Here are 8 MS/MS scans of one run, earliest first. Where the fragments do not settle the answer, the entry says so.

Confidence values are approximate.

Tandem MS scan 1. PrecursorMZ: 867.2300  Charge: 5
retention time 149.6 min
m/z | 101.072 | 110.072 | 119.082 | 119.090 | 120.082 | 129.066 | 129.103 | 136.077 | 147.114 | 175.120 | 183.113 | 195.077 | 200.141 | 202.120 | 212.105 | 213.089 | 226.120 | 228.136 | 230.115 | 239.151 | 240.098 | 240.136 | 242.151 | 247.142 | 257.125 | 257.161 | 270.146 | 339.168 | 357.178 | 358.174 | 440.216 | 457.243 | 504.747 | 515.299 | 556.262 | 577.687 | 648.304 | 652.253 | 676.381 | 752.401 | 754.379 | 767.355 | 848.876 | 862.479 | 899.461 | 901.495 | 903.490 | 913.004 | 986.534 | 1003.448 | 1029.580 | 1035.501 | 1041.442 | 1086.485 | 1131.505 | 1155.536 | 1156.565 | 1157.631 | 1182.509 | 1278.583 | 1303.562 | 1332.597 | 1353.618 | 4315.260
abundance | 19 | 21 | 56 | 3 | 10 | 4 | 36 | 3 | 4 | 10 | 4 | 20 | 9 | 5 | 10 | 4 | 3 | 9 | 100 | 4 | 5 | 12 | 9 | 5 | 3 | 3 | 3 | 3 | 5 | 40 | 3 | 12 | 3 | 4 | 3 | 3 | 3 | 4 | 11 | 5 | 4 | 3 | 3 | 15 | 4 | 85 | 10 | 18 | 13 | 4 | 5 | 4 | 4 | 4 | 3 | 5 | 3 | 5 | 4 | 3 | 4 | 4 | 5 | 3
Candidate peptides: {"TQQVEQDMFAHPYQYELNHFTPADAVLQKPQPQLYR at M+1": "80%", "other": "20%"}
Precursor neutral mass: 4331.114 Da (M+1 peak)
Matched peaks: {"175.120": "y1+ +R", "676.381": "y5+", "901.495": "y7+ +PQ", "1029.580": "y8+ +K", "515.299": "y8++", "1157.631": "y9+ +Q", "862.479": "y15++", "913.004": "y16++ +T", "986.534": "y17++ +F", "230.115": "b2+ +TQ", "358.174": "b3+ +Q", "457.243": "b4+ +V", "212.105": "b2-H2O+", "213.089": "b2-NH3+", "440.216": "b4-NH3+", "202.120": "a2+", "200.141": "internal QV-CO", "226.120": "internal PQ", "228.136": "internal QV", "242.151": "internal LQ", "257.125": "internal QQ", "257.161": "internal QK", "270.146": "internal TPA", "339.168": "internal QVE-H2O", "357.178": "internal QVE", "101.072": "immonium Q", "110.072": "immonium H", "120.082": "immonium F", "136.077": "immonium Y"}

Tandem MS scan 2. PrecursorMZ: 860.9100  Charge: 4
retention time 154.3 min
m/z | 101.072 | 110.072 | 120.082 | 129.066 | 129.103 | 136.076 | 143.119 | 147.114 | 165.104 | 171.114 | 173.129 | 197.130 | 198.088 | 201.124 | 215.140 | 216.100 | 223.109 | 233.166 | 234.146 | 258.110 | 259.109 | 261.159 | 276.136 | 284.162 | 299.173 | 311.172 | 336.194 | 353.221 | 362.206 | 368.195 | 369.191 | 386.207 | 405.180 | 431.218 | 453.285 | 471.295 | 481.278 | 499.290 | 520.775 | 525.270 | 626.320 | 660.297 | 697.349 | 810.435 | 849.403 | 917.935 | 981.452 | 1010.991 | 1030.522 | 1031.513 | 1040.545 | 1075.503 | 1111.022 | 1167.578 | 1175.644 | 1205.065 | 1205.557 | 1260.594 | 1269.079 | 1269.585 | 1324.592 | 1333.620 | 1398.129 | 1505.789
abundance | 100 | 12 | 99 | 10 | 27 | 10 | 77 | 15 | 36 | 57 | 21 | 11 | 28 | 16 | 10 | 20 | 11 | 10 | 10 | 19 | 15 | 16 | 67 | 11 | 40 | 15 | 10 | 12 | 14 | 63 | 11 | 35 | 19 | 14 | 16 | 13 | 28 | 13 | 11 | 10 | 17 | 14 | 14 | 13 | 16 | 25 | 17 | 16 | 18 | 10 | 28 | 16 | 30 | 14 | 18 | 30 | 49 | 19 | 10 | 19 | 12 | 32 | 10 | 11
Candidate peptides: {"GLQSIFQEQGMAESVHTWQDHGYLATYTNK at M+1": "85%", "other": "15%"}
PTMs: none | Molecular formula: C152H223N41O49S | Calculated monoisotopic mass: 3438.5939 Da | Precursor neutral mass: 3439.611 Da (M+1 peak)
Matched peaks: {"147.114": "y1+ +K", "261.159": "y2+ +N", "362.206": "y3+ +T", "525.270": "y4+ +Y", "626.320": "y5+ +T", "697.349": "y6+ +A", "810.435": "y7+ +L", "1030.522": "y9+ +GY", "1167.578": "y10+ +H", "849.403": "y14++", "917.935": "y15++ +H", "1010.991": "y17++ +SV", "1075.503": "y18++ +E", "1111.022": "y19++ +A", "1205.065": "y21++ +GM", "1269.079": "y22++ +Q", "1333.620": "y23++ +E", "171.114": "b2+ +GL", "299.173": "b3+ +Q", "386.207": "b4+ +S", "499.290": "b5+ +I", "1031.513": "b9+", "1205.557": "b21++", "129.103": "y1-H2O+", "1260.594": "y22-NH3++", "1324.592": "y23-H2O++", "368.195": "b4-H2O+", "481.278": "b5-H2O+", "143.119": "a2+", "471.295": "a5+", "173.129": "internal SI-CO", "198.088": "internal QS-H2O", "201.124": "internal SI", "216.100": "internal QS", "258.110": "internal QE", "276.136": "internal FQ", "405.180": "internal FQE", "101.072": "immonium Q", "110.072": "immonium H", "120.082": "immonium F", "136.076": "immonium Y", "1269.585": "y22++ isotope"}

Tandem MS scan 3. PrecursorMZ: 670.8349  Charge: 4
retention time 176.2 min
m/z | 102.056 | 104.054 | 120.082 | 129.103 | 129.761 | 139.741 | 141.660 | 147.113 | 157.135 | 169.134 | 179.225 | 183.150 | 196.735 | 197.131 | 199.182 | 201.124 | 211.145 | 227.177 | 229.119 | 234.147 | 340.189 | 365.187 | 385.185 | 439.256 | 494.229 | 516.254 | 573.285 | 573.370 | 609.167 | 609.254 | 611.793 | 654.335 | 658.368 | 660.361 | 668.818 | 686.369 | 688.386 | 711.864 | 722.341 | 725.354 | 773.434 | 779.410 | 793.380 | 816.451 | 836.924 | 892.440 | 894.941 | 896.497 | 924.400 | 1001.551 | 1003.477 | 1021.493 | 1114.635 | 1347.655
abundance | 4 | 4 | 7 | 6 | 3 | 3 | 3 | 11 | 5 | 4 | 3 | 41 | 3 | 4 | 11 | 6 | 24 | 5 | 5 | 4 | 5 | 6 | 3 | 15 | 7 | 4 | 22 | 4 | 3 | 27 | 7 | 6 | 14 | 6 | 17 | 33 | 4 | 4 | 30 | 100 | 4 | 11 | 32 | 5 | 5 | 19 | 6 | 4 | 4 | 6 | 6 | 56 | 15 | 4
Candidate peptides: {"IPVMYQHHTDLNPIEVAIDEMSK": "99%"}
PTMs: none | Molecular formula: C118H186N30O37S2 | Calculated monoisotopic mass: 2679.3037 Da | Mass error: +2.5 ppm | Precursor neutral mass: 2679.310 Da
Matched peaks: {"147.113": "y1+ +K", "234.147": "y2+ +S", "365.187": "y3+ +M", "494.229": "y4+ +E", "609.254": "y5+ +D", "722.341": "y6+ +I", "793.380": "y7+ +A", "892.440": "y8+ +V", "1021.493": "y9+ +E", "211.145": "b2+ +IP", "611.793": "b10++", "725.354": "b12++ +LN", "516.254": "b13+++ +P", "894.941": "b15++ +IE", "129.103": "y1-H2O+", "1003.477": "y9-H2O+", "183.150": "a2+", "169.134": "internal PV-CO", "197.131": "internal PV", "201.124": "internal DL-CO", "229.119": "internal DL", "340.189": "internal PIE", "439.256": "internal PIEV", "102.056": "immonium E", "104.054": "immonium M"}

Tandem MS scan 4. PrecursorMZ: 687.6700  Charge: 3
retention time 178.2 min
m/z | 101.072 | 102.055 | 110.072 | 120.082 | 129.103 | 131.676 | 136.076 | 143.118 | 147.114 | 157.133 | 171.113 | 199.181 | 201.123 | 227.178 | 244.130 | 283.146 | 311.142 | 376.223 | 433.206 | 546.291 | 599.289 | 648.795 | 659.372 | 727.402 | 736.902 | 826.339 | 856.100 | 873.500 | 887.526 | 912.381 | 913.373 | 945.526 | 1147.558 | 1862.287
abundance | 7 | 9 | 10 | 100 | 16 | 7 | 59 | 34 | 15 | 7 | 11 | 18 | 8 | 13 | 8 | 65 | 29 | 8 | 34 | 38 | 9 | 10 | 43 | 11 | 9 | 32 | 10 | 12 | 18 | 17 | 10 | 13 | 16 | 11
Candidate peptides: {"FYYDPPEFQ(deam)TIIIGDNK": "85%", "other": "15%"}
PTMs: deamidation on Q9 | Molecular formula: C98H137N19O30 | Calculated monoisotopic mass: 2059.9779 Da | Mass error: +5.0 ppm | Precursor neutral mass: 2059.988 Da
Matched peaks: {"147.114": "y1+ +K", "433.206": "y4+ +GDN", "546.291": "y5+ +I", "659.372": "y6+ +I", "873.500": "y8+ +TI", "311.142": "b2+ +FY", "912.381": "b7+", "129.103": "y1-H2O+", "244.130": "y2-NH3+", "283.146": "a2+", "143.118": "internal IG-CO", "171.113": "internal IG", "199.181": "internal II-CO", "227.178": "internal II", "102.055": "immonium E", "120.082": "immonium F", "136.076": "immonium Y"}

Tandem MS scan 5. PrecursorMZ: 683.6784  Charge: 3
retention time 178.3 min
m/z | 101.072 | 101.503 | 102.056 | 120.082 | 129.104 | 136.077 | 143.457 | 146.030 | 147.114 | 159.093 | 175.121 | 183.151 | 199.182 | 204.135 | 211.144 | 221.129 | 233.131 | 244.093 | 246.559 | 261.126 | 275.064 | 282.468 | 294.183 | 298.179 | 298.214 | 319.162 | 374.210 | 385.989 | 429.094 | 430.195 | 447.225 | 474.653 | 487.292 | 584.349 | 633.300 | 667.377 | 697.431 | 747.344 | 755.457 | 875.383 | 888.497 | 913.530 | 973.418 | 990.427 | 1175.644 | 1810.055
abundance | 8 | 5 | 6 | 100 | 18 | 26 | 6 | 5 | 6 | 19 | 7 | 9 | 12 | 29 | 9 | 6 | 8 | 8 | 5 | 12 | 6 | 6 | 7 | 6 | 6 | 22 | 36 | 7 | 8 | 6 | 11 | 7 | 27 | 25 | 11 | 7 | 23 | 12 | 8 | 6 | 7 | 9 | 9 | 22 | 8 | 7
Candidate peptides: {"IPYLPITNFNQ(deam)NWQDGK": "55%", "IPYLPITNFN(deam)QNWQDGK": "40%"}
Precursor neutral mass: 2048.013 Da
Matched peaks, assuming the first: {"147.114": "y1+ +K", "204.135": "y2+ +G", "319.162": "y3+ +D", "447.225": "y4+ +Q", "633.300": "y5+ +W", "747.344": "y6+ +N", "990.427": "y8+ +NQ(deam)", "211.144": "b2+ +IP", "374.210": "b3+ +Y", "487.292": "b4+ +L", "584.349": "b5+ +P", "697.431": "b6+ +I", "129.104": "y1-H2O+", "430.195": "y4-NH3+", "973.418": "y8-NH3+", "183.151": "a2+", "233.131": "internal PY-CO", "244.093": "internal NQ(deam)", "261.126": "internal PY", "101.072": "immonium Q", "120.082": "immonium F", "136.077": "immonium Y", "159.093": "immonium W"}

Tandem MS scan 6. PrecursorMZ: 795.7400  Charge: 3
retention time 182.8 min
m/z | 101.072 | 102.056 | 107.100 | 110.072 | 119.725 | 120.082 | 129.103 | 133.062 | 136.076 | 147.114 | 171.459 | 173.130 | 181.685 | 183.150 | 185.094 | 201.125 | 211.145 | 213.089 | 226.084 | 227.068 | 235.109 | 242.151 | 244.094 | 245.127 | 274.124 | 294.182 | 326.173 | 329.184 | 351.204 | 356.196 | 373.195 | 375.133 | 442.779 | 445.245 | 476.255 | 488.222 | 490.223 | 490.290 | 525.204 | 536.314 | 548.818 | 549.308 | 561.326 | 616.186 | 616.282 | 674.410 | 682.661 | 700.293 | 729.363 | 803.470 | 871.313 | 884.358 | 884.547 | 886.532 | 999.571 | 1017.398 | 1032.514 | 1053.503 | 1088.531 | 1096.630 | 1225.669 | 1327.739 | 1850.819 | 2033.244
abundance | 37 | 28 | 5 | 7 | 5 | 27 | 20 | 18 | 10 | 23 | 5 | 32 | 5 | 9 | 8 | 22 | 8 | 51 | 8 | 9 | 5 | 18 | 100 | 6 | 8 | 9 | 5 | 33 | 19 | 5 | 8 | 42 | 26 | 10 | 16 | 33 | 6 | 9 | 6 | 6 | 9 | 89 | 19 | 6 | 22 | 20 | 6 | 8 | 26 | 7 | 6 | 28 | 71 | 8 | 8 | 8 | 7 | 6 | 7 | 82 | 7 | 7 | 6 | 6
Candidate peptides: {"DQMLQIQN(deam)STEPDPLLATLEK": "35%", "DQMLQIQNSTEPDPLLATLEK at M+1": "35%", "DQMLQIQ(deam)NSTEPDPLLATLEK": "25%"}
Precursor neutral mass: 2384.198 Da
Matched peaks, assuming the first: {"147.114": "y1+ +K", "490.290": "y4+ +TLE", "561.326": "y5+ +A", "674.410": "y6+ +L", "884.547": "y8+ +PL", "442.779": "y8++", "999.571": "y9+ +D", "1096.630": "y10+ +P", "548.818": "y10++", "1225.669": "y11+ +E", "244.094": "b2+ +DQ", "375.133": "b3+ +M", "488.222": "b4+ +L", "616.282": "b5+ +Q", "729.363": "b6+ +I", "129.103": "y1-H2O+", "226.084": "b2-H2O+", "227.068": "b2-NH3+", "183.150": "internal PL-CO", "185.094": "internal PD-CO", "211.145": "internal PL", "213.089": "internal PD", "242.151": "internal LQ", "326.173": "internal DPL", "373.195": "internal QML", "536.314": "internal PDPLL", "101.072": "immonium Q", "102.056": "immonium E"}

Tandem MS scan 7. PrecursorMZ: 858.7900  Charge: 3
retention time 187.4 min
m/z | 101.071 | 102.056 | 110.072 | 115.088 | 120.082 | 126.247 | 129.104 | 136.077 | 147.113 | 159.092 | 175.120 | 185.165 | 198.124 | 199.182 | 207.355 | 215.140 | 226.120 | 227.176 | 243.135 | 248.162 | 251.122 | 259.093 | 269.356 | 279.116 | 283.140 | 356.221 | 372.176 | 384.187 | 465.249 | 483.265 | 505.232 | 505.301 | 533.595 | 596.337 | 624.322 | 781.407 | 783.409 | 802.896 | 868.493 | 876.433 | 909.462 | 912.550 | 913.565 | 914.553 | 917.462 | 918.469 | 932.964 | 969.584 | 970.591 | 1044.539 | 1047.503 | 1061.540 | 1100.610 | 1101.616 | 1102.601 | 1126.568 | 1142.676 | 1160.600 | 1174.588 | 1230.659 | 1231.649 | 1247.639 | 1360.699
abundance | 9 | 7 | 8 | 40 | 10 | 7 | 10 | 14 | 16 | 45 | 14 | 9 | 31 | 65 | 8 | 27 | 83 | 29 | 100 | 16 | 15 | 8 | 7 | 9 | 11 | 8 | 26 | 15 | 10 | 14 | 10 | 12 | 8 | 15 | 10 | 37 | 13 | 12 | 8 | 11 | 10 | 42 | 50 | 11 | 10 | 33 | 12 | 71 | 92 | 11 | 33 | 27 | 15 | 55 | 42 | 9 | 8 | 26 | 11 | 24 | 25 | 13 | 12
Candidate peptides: {"LLPQ(deam)GTVIFEDISIEHFEGTVTK": "55%", "LLPQGTVIFEDISIEHFEGTVTK at M+1": "45%"}
Precursor neutral mass: 2573.348 Da
Matched peaks, assuming the first: {"147.113": "y1+ +K", "248.162": "y2+ +T", "505.301": "y5+ +GTV", "781.407": "y7+ +FE", "918.469": "y8+ +H", "1047.503": "y9+ +E", "1160.600": "y10+ +I", "1247.639": "y11+ +S", "624.322": "y11++", "1360.699": "y12+ +I", "802.896": "y14++ +ED", "876.433": "y15++ +F", "932.964": "y16++ +I", "1061.540": "y19++ +GTV", "1174.588": "y21++ +PQ(deam)", "227.176": "b2+ +LL", "129.104": "y1-H2O+", "199.182": "a2+", "505.232": "internal IFED", "102.056": "immonium E", "110.072": "immonium H", "120.082": "immonium F"}

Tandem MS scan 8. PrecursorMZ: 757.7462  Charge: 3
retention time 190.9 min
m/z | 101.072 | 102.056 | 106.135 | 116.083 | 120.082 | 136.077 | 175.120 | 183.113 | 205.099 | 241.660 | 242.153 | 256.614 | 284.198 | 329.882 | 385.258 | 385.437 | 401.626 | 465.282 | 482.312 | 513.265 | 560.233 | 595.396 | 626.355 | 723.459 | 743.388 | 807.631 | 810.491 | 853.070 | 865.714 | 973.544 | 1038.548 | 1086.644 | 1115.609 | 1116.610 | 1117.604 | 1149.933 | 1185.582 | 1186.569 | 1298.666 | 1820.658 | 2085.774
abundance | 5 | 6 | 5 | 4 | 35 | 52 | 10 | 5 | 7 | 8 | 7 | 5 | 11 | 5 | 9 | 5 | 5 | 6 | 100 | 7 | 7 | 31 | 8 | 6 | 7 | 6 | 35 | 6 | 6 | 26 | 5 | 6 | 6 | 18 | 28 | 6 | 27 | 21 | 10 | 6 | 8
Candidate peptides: {"LPNSTLPEGFELYSQLPPLR": "99%"}
PTMs: none | Molecular formula: C105H163N25O31 | Calculated monoisotopic mass: 2270.1947 Da | Mass error: +9.7 ppm | Precursor neutral mass: 2270.217 Da
Matched peaks: {"175.120": "y1+ +R", "385.258": "y3+ +PL", "482.312": "y4+ +P", "241.660": "y4++", "595.396": "y5+ +L", "723.459": "y6+ +Q", "810.491": "y7+ +S", "973.544": "y8+ +Y", "1086.644": "y9+ +L", "513.265": "b5+", "626.355": "b6+ +L", "1185.582": "b11+", "1298.666": "b12+ +L", "465.282": "y4-NH3+", "1038.548": "b10-H2O+", "205.099": "internal GF", "242.153": "internal QL", "101.072": "immonium Q", "102.056": "immonium E", "120.082": "immonium F", "136.077": "immonium Y"}

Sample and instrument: The biological source of the sample is Homo sapiens. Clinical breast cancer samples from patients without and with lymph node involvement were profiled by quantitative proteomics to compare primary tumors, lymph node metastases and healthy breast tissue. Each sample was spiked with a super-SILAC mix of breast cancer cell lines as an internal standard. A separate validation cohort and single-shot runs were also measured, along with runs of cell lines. Recorded for this sample: strain: HMEC; material: cell line. The protein sample was treated with trypsin for digestion. MS/MS fragmentation: HCD.